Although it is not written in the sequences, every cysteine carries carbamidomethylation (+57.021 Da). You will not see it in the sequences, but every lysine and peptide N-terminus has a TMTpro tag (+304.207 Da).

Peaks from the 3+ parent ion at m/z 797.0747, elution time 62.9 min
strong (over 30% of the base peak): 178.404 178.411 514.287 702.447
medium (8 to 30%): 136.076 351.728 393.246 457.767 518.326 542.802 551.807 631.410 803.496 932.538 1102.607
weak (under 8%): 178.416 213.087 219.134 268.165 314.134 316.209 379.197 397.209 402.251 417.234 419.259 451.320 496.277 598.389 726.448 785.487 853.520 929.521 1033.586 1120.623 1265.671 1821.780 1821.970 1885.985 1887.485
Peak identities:
  219.13 y2 +TV
  417.23 y4 +PT
  514.29 y5 +P
  419.26 b1 +N
  518.33 b2 +V
  631.41 b3 +I
  702.45 b4 +A
  803.50 b5 +T
  932.54 b6 +E
  1033.59 b7 +T
  1120.62 b8 +S
  496.28 y5-H2O
  785.49 b5-H2O
  1102.61 b8-H2O
  1265.67 b9-H2O
  397.21 int(PPTT)
  136.08 imm Y
Proposed peptides:
#1 NVIATETSYVTGSTM[Oxidation]PPTTV (99%)
Chemical formula: C97[13C]7H170N22[15N]2O37S | Theoretical neutral mass: 2388.2055 Da | Mass error: -1.3 ppm | Bond coverage: 11 of 19 | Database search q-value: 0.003 | From protein: Desmoglein-2 (DSG2, Q14126) | Cleavage: one end was not made by the enzyme

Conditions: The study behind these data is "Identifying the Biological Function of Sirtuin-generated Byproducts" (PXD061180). The specimen is from Homo sapiens. Recorded for this sample: strain: HCT116; material: cell lysate; extract: soluble fraction after 48-58 °C heat gradient; multiplexed treatments: water control, O-acetyl-ADP-ribose, ADP-ribose, nicotinamide, NAD, AMP (1 mM each). Peptides were generated by digestion with trypsin. Instrument and fragmentation method: Orbitrap Fusion Lumos, HCD.